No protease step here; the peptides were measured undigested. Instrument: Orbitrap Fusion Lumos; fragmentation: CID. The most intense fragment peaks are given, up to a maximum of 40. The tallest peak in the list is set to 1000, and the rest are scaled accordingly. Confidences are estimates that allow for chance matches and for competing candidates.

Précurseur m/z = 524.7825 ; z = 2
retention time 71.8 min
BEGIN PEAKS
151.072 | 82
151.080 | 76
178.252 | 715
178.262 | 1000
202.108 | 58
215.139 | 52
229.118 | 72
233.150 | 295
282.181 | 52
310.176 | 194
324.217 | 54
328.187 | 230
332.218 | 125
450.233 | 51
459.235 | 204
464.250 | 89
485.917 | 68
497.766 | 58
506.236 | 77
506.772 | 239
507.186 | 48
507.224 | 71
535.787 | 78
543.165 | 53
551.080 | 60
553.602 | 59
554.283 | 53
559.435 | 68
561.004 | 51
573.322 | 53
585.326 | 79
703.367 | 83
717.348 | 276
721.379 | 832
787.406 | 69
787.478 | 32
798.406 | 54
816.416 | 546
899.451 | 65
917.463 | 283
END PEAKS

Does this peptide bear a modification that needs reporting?
No, there is none to report.

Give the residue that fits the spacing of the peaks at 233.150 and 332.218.
A difference of 99.068 is observed; it matches valine (V), residue mass 99.068.

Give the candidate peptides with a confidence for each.
EVVPEYVTL
Estimated confidence: 0.99
Could also be: n/a

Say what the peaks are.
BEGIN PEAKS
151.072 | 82 [unassigned]
151.080 | 76 [unassigned]
178.252 | 715 [unassigned]
178.262 | 1000 [unassigned]
202.108 | 58 [unassigned]
215.139 | 52 [y2-H2O]
229.118 | 72 [b2]
233.150 | 295 [y2]
282.181 | 52 [unassigned]
310.176 | 194 [b3-H2O]
324.217 | 54 [unassigned]
328.187 | 230 [b3]
332.218 | 125 [y3]
450.233 | 51 [unassigned]
459.235 | 204 [unassigned]
464.250 | 89 [unassigned]
485.917 | 68 [unassigned]
497.766 | 58 [unassigned]
506.236 | 77 [unassigned]
506.772 | 239 [unassigned]
507.186 | 48 [unassigned]
507.224 | 71 [unassigned]
535.787 | 78 [unassigned]
543.165 | 53 [unassigned]
551.080 | 60 [unassigned]
553.602 | 59 [unassigned]
554.283 | 53 [b5]
559.435 | 68 [unassigned]
561.004 | 51 [unassigned]
573.322 | 53 [unassigned]
585.326 | 79 [unassigned]
703.367 | 83 [y6-H2O]
717.348 | 276 [b6]
721.379 | 832 [y6]
787.406 | 69 [unassigned]
787.478 | 32 [unassigned]
798.406 | 54 [b7-H2O]
816.416 | 546 [b7]
899.451 | 65 [b8-H2O]
917.463 | 283 [b8]
END PEAKS

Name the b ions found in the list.
b2, b3, b5, b6, b7 and b8.